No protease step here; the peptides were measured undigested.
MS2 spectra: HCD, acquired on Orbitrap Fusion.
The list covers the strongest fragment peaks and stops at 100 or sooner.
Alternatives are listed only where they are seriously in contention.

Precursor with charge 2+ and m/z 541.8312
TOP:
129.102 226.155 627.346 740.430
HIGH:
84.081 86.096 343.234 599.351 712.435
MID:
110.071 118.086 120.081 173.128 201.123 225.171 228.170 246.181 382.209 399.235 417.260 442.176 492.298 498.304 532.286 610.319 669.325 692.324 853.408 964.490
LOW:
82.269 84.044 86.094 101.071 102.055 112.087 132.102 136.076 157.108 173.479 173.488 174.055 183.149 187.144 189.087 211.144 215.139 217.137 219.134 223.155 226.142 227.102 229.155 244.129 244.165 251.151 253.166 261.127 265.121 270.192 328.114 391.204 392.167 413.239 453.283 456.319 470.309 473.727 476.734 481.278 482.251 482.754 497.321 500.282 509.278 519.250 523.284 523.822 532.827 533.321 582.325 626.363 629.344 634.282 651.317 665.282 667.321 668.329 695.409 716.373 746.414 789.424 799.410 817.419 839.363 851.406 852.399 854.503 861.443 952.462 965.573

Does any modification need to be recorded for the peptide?
Nope.

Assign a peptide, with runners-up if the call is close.
1. RIEVEIPKV | confident, 99%

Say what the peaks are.
118.086 y1+, 246.181 y2+, 343.234 y3+, 456.319 y4+, 270.192 b2+, 399.235 b3+, 498.304 b4+, 627.346 b5+, 740.430 b6+, 965.573 b8+, 228.170 y2-H2O+, 229.155 y2-NH3+, 253.166 b2-NH3+, 382.209 b3-NH3+, 481.278 b4-NH3+, 610.319 b5-NH3+, 470.309 a4+, 599.351 a5+, 712.435 a6+, 532.827 parent-H2O++, 533.321 parent-NH3++, 183.149 IP-CO internal, 211.144 IP internal, 226.155 PK internal, 84.044 imm E-H2O, 84.081 imm K-NH3, 86.096 imm L/I, 102.055 imm E, 112.087 imm R-NH3

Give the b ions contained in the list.
b2, b3, b4, b5, b6 and b8.

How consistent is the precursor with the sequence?
The calculated m/z comes out at 541.8320, for an error of -1.6 ppm.

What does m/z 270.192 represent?
The signal at m/z 270.192 is annotated b2+: the first 2 residues (RI), charge 1+.

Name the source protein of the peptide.
RNA polymerase-associated protein LEO1 (LEO1, Q8WVC0), residues 357 to 365.